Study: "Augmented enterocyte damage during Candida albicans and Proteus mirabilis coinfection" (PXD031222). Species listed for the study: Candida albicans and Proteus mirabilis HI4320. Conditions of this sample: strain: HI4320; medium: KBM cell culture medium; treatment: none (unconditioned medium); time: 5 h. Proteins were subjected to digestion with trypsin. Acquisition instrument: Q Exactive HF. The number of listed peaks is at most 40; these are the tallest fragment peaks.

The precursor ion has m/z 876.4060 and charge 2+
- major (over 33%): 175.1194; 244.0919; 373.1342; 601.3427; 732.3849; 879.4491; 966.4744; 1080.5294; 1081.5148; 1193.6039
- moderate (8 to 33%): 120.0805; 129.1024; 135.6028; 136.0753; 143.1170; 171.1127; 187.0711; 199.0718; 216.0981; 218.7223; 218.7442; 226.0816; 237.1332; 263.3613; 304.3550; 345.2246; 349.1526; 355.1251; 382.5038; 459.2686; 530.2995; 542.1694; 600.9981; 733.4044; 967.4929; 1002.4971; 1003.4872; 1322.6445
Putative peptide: GENEEINSFMAANAVR - firm, 99%
PTMs: none; Chemical formula: C72H114N22O27S; Mass error: +1.7 ppm; Share of listed intensity explained: 72%; Bonds covered: 12 of 15; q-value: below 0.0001; From protein: Probable aminohydrolase (PMI3674, B4EXM4); Residues: 293-308; Taxon: Proteus mirabilis; Order not shown by the fragments: G1-E2, N3-E4, A14-V15
Interpreted peaks: {"120.0805": "imm(F)", "143.1170": "int. AV-28", "171.1127": "int. AV", "175.1194": "y_1", "187.0711": "b_2", "216.0981": "int. EN-28", "226.0816": "int. EN-18", "244.0919": "int. EN", "345.2246": "y_3", "349.1526": "int. NSF", "355.1251": "int. ENE-18", "373.1342": "int. ENE", "459.2686": "y_4", "530.2995": "y_5", "542.1694": "b_5-17", "601.3427": "y_6", "732.3849": "y_7", "879.4491": "y_8", "966.4744": "y_9", "1080.5294": "y_10", "1193.6039": "y_11", "1322.6445": "y_12"}